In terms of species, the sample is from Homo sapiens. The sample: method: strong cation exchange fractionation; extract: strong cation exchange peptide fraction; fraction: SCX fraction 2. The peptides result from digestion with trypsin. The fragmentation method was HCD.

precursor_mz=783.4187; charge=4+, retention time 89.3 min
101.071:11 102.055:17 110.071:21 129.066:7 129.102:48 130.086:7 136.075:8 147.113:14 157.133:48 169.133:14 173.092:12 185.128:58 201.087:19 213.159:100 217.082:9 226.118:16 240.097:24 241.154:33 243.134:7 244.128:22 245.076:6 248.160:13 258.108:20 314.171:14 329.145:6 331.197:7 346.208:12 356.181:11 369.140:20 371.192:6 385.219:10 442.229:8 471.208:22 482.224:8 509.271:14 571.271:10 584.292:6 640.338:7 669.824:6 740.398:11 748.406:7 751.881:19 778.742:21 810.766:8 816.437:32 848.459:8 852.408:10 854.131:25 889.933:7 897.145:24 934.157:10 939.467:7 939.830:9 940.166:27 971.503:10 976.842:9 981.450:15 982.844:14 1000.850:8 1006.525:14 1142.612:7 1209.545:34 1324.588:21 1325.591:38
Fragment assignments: immonium Q (101.07), immonium E (102.06), immonium H (110.07), y1-H2O (129.10), y1-NH3 (130.09), y1 (147.11), a2 (157.13), b2 (185.13), y2 (248.16), b3 (314.17), internal AEQ (329.15), internal QEL (371.19), y3 (385.22), b4 (442.23), b5 (571.27), y11^2 (640.34), y19^3 (740.40), y20^3 (778.74), y21^3 (816.44), y22^3 (854.13), y23^3 (897.15), y24^3 (939.83), y24^3 M+1 (940.17), y25^3 (982.84), y26^3 (1006.53), y10 (1142.61)
Putative peptide: LAEQELLDSNERVQLLHTQNTSLIHTK
Estimated confidence: 0.99
Modified residues: none; Chemical formula: C134H224N40O46; Calculated monoisotopic mass: 3129.6418 Da; Error: +1.2 ppm; Bond coverage: 13 of 26; Protein match: Myosin-3 (MYH3, P11055); Position in protein: 1702-1728; Species: Homo sapiens; Order not fixed by the main ion series: S9-L16, T18-I24